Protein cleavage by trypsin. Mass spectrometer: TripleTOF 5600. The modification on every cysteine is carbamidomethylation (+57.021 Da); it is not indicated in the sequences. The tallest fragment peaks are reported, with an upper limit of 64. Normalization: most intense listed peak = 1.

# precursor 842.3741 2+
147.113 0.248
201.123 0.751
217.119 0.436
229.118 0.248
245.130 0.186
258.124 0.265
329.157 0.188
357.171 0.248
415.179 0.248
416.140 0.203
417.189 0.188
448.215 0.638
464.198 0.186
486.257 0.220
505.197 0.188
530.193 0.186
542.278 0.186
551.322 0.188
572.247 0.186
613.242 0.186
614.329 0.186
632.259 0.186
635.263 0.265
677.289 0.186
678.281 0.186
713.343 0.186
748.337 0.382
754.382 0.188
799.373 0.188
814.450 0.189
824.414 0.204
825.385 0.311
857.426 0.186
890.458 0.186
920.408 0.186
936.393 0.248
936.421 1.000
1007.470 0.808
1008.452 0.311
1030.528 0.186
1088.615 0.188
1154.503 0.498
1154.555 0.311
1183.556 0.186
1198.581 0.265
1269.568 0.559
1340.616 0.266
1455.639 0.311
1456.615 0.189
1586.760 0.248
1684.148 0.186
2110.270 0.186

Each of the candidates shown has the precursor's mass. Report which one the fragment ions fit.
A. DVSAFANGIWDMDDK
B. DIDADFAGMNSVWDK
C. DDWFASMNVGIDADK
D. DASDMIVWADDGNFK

B, which is DIDADFAGMNSVWDK. Ion matches (b and y): 1 for A, 11 for B, 1 for C and 1 for D.

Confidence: 99%
Interpreted peaks: 147.113 y1+, 201.123 a2+, 229.118 b2+, 415.179 b4+, 448.215 y3+, 677.289 b6+, 936.393 b9+, 936.421 y8+, 1007.470 y9+, 1154.555 y10+, 1269.568 y11+, 1340.616 y12+, 1455.639 y13+